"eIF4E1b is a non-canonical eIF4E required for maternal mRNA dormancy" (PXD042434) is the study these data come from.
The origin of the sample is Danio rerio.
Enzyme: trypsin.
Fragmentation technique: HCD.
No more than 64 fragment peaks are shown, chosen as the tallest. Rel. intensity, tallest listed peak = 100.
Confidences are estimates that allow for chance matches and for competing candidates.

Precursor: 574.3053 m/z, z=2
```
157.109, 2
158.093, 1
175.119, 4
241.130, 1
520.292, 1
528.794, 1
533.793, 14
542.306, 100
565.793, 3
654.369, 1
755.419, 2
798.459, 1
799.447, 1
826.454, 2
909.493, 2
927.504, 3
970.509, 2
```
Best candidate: RQQQLTAM[+15.9949]R, probability 90%
Modified residues: oxidation on M8 | Formula: C45H82N18O15S | Calculated monoisotopic mass: 1146.5928 Da | Precursor mass error: +2.8 ppm | Bonds covered: 4 of 8 | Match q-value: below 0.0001 | Observed mass: 1146.596 Da | Order not shown by the fragments: R1-L5
Fragment annotation:
mz,ion
542.306,precursor-CH4SO++
175.119,y1+
927.504,y8-CH4SO+
565.793,precursor-NH3++
826.454,b7+
909.493,b8-CH4SO+
157.109,y1-H2O+
755.419,b6+
654.369,b5+
799.447,y7-CH4SO+
798.459,a7+
158.093,y1-NH3+